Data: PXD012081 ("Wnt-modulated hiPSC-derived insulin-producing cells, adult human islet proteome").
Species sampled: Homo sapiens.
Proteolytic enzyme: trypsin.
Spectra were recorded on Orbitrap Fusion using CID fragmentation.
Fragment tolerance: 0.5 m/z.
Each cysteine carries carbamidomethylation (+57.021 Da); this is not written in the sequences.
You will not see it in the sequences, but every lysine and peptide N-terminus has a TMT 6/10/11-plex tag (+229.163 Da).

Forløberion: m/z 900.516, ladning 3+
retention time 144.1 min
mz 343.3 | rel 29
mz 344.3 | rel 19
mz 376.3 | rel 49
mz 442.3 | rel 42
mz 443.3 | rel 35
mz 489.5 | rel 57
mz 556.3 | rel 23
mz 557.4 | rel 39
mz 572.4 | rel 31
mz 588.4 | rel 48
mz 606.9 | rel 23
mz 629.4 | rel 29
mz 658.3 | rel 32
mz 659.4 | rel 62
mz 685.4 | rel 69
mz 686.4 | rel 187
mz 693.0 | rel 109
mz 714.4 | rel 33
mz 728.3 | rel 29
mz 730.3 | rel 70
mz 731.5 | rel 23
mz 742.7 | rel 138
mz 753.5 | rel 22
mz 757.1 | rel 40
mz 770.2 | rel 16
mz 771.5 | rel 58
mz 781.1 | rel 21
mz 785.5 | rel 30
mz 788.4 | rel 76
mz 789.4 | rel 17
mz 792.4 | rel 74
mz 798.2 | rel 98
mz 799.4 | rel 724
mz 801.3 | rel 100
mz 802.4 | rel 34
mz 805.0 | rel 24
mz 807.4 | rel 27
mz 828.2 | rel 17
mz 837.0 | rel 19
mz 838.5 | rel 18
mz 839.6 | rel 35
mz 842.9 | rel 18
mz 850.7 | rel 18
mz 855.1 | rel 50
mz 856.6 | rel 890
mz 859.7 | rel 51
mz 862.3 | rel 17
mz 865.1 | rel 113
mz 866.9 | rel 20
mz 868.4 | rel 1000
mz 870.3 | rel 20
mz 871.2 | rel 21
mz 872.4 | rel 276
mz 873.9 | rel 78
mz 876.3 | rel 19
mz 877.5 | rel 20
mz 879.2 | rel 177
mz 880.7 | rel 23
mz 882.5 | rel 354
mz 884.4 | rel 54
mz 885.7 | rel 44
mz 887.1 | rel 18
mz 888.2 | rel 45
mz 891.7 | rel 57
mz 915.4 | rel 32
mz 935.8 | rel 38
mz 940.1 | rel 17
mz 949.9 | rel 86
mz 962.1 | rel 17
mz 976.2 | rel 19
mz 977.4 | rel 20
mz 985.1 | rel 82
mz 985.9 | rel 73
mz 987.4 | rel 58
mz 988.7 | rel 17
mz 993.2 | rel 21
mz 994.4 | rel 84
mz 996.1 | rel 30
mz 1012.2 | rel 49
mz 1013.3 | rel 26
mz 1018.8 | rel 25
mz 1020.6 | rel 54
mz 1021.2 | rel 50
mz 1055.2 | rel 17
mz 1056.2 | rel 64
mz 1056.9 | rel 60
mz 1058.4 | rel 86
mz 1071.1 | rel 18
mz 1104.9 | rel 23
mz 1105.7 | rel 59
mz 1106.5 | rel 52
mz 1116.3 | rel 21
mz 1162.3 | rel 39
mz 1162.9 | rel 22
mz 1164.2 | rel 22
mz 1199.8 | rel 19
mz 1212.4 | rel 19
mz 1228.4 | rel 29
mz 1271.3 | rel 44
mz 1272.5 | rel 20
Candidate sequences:
#1 KSQLPAEGDAGAEWAAAVLK (confidence 99%)
Monoisotopic mass: 2698.5263 Da
Peaks accounted for:
856.6	b13(2+)
693.0	b9(2+)
801.3	y6
949.9	b14(2+) or y17(2+)
994.4	b5-18
985.1	b15(2+)
792.4	b12(2+)
730.3	y5
659.4	y4
987.4	y7
658.3	y11(2+)
915.4	b4
728.3	b10(2+)
731.5	y5 isotope